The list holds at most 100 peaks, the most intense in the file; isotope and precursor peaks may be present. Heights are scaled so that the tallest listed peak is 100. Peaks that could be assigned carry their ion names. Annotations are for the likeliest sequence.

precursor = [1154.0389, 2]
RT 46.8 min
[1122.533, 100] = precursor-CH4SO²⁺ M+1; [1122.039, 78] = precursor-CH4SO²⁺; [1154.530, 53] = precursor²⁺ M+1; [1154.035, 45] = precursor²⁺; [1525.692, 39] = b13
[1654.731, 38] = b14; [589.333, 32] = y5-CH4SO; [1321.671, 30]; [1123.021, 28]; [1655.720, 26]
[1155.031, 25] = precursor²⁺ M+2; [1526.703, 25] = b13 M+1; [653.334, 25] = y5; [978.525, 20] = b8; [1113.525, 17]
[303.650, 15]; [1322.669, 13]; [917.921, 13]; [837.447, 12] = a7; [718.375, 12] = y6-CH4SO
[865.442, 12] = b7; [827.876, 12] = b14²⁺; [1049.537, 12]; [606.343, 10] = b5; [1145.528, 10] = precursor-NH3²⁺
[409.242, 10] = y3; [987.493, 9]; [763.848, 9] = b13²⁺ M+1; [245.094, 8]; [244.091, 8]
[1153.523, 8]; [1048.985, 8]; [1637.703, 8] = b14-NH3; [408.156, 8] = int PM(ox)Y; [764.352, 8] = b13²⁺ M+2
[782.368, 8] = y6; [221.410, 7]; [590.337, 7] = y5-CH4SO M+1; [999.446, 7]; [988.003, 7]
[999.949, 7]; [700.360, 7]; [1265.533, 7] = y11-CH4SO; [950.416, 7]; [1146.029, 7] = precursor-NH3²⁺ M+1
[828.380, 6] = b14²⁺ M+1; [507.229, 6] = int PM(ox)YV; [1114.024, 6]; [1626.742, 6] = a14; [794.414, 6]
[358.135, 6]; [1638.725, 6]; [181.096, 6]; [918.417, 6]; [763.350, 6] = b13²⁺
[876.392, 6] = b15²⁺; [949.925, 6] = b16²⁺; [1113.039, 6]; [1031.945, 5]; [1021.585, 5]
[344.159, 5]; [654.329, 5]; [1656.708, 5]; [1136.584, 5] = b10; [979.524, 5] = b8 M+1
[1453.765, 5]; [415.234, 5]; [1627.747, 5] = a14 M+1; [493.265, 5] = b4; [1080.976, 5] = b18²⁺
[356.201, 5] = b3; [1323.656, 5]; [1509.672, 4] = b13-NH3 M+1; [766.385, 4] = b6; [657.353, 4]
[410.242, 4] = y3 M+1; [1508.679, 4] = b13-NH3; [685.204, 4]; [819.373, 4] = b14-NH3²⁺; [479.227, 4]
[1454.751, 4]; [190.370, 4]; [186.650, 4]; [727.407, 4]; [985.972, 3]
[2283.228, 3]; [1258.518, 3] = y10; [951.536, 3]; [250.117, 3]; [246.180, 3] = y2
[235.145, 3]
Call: RQAHLC(cam)VLASNC(cam)DEPM(ox)YVK 0.99
Molecular formula: C96H155N29O31S3
Monoisotopic mass: 2306.0606 Da
Taxon: Homo sapiens

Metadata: Species listed for the study: Caenorhabditis elegans and Homo sapiens. Protein cleavage by trypsin. Mass spectrometer: Q Exactive HF. Fragmentation method: HCD.